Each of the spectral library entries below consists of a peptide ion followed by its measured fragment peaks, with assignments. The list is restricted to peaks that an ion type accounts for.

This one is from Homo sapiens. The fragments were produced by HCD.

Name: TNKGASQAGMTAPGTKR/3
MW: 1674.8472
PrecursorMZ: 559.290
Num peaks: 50
101.071 109 immonium Q
104.053 458 immonium M
175.119 257 y1
198.088 57 b2-H2O
216.098 331 b2
226.118 143 int(APG)
279.672 964 y5²⁺
315.191 158 y6²⁺
327.166 59 b3-NH3
365.714 129 y7²⁺
379.695 66 b8²⁺
399.198 86 b9-H2O²⁺
399.693 86 b9-NH3²⁺
401.215 55 b4
408.204 139 b9²⁺
431.233 72 y8²⁺
455.228 57 b5-NH3
459.738 102 y9²⁺
461.287 211 y4
465.215 68 b10-NH3²⁺
472.255 127 b5
473.726 85 b10²⁺
487.594 95 y15³⁺
495.264 66 y10²⁺
515.243 221 b11-H2O²⁺
524.245 126 b11²⁺
541.317 103 y5-NH3
542.254 56 b6-NH3
550.768 100 b12-H2O²⁺
553.287 115 parent-H2O³⁺
553.616 151 parent-NH3³⁺
629.373 714 y6
657.834 65 y14-H2O²⁺
658.325 64 y14-NH3²⁺
666.837 361 y14²⁺
669.330 76 b7-H2O
670.317 56 b7-NH3
687.339 129 b7
730.421 999 y7
730.885 259 y15²⁺
758.375 88 b8
797.385 92 b9-H2O
798.384 115 b9-NH3
815.400 458 b9
861.464 230 y8
918.485 451 y9
946.445 166 b10
989.527 188 y10
1047.479 60 b11
1118.517 58 b12
Confidence: 0.99